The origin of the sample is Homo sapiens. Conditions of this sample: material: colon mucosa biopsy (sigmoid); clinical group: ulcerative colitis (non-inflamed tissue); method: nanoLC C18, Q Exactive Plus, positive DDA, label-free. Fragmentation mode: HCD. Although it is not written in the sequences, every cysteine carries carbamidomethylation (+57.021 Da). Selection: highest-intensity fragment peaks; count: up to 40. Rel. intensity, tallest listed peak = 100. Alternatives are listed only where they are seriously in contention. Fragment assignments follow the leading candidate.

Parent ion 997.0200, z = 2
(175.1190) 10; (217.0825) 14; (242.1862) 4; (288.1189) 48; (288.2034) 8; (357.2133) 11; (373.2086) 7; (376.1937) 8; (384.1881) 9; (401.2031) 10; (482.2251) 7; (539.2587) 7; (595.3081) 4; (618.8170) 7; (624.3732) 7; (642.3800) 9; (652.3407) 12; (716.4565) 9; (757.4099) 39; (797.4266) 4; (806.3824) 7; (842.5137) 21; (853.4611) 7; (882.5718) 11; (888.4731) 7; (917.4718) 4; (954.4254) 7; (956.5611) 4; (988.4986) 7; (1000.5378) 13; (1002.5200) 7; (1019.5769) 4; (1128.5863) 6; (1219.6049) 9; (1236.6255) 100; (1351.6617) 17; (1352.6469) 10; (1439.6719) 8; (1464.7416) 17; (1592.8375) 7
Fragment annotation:
mz,ion
175.1190,y1
217.0825,b2
242.1862,internal-IK
288.1189,b3
357.2133,internal-KLD
373.2086,a4
376.1937,y3
401.2031,b4
539.2587,y4
618.8170,y10²⁺
624.3732,b6-H2O
642.3800,b6
652.3407,y5
757.4099,b7
853.4611,y14²⁺
888.4731,y7
988.4986,p-NH3²⁺
1002.5200,y8
1219.6049,y10-NH3
1236.6255,y10
1351.6617,y11
1464.7416,y12
1592.8375,y13
Leading candidate: SEAIKLDPHNHVLYSNR, probability 0.99
PTMs: none
Chemical formula: C87H137N27O27
Intensity explained: 73%
Cleavages seen: 12 of 16
Protein: Stress-induced-phosphoprotein 1 (STIP1, P31948)
Taxon: Homo sapiens
Observed mass: 1992.025 Da
Order taken from the database: S1-E2, P8-H9, H11-V12, S15-N16